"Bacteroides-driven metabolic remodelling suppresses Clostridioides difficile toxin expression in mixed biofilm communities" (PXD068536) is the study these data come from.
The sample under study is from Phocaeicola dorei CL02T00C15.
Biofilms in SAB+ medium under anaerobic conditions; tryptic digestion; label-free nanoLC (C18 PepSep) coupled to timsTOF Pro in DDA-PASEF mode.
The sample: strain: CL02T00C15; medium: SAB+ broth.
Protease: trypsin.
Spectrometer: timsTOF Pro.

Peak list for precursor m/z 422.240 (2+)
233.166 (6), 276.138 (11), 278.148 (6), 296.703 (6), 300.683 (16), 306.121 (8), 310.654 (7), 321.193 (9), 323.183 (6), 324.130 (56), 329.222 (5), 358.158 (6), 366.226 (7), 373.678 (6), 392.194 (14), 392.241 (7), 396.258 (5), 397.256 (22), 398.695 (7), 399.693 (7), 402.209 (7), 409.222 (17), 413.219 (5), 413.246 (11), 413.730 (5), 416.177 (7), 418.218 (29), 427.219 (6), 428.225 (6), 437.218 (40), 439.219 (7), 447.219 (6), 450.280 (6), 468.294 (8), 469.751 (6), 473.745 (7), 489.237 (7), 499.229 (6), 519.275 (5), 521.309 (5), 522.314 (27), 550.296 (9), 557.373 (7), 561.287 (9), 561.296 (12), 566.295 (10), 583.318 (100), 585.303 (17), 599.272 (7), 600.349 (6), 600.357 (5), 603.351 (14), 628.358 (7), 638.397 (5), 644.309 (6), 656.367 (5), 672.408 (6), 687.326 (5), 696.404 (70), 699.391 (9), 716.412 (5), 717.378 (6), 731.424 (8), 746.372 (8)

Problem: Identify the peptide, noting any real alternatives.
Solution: FLDAHLK
Confidence in the match: 95%

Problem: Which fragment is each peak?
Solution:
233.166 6 a2
276.138 11 unknown
278.148 6 unknown
296.703 6 unknown
300.683 16 unknown
306.121 8 unknown
310.654 7 unknown
321.193 9 unknown
323.183 6 unknown
324.130 56 DAH internal
329.222 5 unknown
358.158 6 unknown
366.226 7 unknown
373.678 6 unknown
392.194 14 unknown
392.241 7 unknown
396.258 5 unknown
397.256 22 y3
398.695 7 unknown
399.693 7 unknown
402.209 7 unknown
409.222 17 unknown
413.219 5 unknown
413.246 11 unknown
413.730 5 parent-NH3^2
416.177 7 unknown
418.218 29 unknown
427.219 6 unknown
428.225 6 unknown
437.218 40 LDAH internal
439.219 7 unknown
447.219 6 b4
450.280 6 y4-H2O
468.294 8 y4
469.751 6 unknown
473.745 7 unknown
489.237 7 unknown
499.229 6 unknown
519.275 5 unknown
521.309 5 unknown
522.314 27 unknown
550.296 9 unknown
557.373 7 unknown
561.287 9 unknown
561.296 12 unknown
566.295 10 y5-NH3
583.318 100 y5
585.303 17 unknown
599.272 7 unknown
600.349 6 unknown
600.357 5 unknown
603.351 14 unknown
628.358 7 unknown
638.397 5 unknown
644.309 6 unknown
656.367 5 unknown
672.408 6 unknown
687.326 5 unknown
696.404 70 y6
699.391 9 unknown
716.412 5 unknown
717.378 6 unknown
731.424 8 unknown
746.372 8 unknown

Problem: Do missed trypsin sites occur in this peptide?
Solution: None.

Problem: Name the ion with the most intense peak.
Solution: Ion y5 is the peak at m/z 583.318: the last 5 residues (DAHLK), charge 1+.

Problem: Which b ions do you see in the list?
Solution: b4.